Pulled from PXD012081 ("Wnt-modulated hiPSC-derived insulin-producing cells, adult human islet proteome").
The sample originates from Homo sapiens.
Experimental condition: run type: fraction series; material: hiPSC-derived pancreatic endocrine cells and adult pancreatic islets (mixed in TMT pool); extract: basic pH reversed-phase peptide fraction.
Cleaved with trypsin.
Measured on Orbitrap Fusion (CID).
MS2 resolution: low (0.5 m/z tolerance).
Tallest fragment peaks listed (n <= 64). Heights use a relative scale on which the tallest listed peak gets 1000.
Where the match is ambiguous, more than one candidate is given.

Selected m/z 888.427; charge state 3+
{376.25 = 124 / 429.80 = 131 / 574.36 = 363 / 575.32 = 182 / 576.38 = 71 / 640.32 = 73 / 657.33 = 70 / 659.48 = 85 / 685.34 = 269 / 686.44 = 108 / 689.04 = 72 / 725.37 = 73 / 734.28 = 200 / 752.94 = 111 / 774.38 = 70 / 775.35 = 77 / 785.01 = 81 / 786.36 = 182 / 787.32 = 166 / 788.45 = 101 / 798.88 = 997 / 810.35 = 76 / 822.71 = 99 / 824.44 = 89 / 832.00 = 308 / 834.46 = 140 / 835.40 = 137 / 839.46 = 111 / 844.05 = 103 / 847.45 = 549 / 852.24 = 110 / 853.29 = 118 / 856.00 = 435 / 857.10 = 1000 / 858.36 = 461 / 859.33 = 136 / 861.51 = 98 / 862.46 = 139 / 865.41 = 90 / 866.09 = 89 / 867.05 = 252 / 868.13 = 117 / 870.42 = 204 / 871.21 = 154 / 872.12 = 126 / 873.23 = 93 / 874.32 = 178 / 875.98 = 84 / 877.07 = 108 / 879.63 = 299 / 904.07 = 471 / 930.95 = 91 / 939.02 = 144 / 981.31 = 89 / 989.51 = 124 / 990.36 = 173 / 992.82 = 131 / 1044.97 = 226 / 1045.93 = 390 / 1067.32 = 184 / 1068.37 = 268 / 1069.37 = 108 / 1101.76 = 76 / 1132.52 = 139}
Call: [TMT6plex]-Q[Deamidated]PAIM[Oxidation]PGQSYGLEDGSC[Carbamidomethyl]SYK[TMT6plex] (confidence 40%); alternatively [TMT6plex]-Q[Deamidated]PAIMP[Oxidation]GQSYGLEDGSC[Carbamidomethyl]SYK[TMT6plex] (confidence 10%)
Same sequence; the site is what is uncertain.
Observed mass: 2662.259 Da
Peak identities for the leading candidate:
858.36 → b14-H2O++
786.36 → y4+
939.02 → y15++
376.25 → y1+
810.35 → b13++
640.32 → b4+
689.04 → b11++